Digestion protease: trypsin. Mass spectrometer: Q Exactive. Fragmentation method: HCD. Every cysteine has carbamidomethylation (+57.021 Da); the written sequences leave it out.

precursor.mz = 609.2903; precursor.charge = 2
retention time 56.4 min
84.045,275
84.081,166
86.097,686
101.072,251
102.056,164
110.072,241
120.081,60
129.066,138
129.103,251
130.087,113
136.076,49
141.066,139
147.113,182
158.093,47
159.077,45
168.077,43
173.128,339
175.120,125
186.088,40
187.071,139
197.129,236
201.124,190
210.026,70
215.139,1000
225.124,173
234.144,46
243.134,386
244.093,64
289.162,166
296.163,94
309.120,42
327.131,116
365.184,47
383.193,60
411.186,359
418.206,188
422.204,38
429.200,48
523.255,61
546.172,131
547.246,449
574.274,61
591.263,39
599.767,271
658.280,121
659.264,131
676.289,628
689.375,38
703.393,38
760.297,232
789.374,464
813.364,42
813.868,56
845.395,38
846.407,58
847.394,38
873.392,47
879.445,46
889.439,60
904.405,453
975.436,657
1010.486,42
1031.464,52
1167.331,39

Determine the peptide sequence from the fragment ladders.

A neutral mass of 1216.566 Da follows from the precursor at m/z 609.2903 with charge 2+.

With water plus a proton (19.018) as the starting point, the y ladder from the C-terminus reads:
y1 175.120: +156.102 = R
y2 289.162: +114.042 = N
y3 418.206: +129.044 = E
y4 547.246: +129.040 = E
y5 676.289: +129.043 = E
y6 789.374: +113.085 = L/I
y7 904.405: +115.031 = D
y8 975.436: +71.031 = A
Going from the last y ion to the whole peptide (MH+): 242.14 = a gap that fits E + L/I, or K + N (order open)

b series, read from the N-terminus, beginning at a proton (1.007):
b2 243.134: +242.127 = a gap that fits E + L/I, or K + N (order open)
b? 429.200: +186.066 = a gap that fits W, or A + D, or E + G (order open)

Combined: [242.127]ADLEEENR. These steps give only the mass of each gap. Read L as L or I.

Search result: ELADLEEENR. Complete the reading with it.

- EL: calculated 242.127, observed 242.127
The whole peptide comes to 1216.557 Da, against 1216.566 measured.

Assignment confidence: very high, 99%
Peak labels: y1 (175.120), y2 (289.162), y3 (418.206), y4 (547.246), y5 (676.289), y6 (789.374), y7 (904.405), y8 (975.436), b2 (243.134), b4 (429.200), y1-NH3 (158.093), y5-H2O (658.280), y5-NH3 (659.264), b2-H2O (225.124), b3-H2O (296.163), b4-H2O (411.186), a1 (102.056), a2 (215.139), int. AD-CO (159.077), int. AD (187.071), int. EN (244.093), E-H2O immonium (84.045), L/I immonium (86.097)